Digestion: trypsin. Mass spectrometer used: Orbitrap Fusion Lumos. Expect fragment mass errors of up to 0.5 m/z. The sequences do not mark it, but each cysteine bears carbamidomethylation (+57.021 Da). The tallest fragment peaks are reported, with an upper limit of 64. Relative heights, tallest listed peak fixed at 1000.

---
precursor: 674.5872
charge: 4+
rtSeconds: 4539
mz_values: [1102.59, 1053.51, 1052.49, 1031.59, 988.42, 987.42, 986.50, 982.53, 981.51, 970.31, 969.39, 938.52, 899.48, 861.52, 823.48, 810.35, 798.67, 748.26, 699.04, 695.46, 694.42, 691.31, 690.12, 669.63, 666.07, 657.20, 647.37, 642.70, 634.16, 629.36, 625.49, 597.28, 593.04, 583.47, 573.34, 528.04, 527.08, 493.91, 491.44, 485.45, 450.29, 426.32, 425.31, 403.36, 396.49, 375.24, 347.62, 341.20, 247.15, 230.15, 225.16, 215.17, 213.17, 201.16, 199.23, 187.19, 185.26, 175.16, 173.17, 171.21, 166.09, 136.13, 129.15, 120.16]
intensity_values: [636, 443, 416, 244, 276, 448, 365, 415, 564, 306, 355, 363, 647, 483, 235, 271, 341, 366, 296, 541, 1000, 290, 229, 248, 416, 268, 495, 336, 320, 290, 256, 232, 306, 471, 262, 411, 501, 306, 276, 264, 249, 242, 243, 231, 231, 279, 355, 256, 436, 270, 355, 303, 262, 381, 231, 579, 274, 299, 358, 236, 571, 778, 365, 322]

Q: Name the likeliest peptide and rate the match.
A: SHINFDDGTITVETIAGTEPTAHLR, 0.99

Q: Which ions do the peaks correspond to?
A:
| m/z | ion |
|---|---|
| 694.42 | y6 |
| 981.51 | y9 |
| 695.46 | y6 iso1 |
| 583.47 | y11++ |
| 987.42 | b9 |
| 1052.49 | y10 |
| 982.53 | y9 iso1 |
| 748.26 | y14++ |
| 225.16 | b2 |
| 798.67 | y15++ |
| 120.16 | imm(F) |
| 634.16 | y12++ |
| 175.16 | y1 |
| 988.42 | b9 iso1 |
| 491.44 | y9++ |
| 213.17 | y3++ |
| 425.31 | y3 |
| 823.48 | y7 |
| 597.28 | y5 |

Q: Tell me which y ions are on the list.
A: y1, y3, y5, y6, y7, y9, y10, y11, y12, y14 and y15.

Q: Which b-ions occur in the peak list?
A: b2 and b9.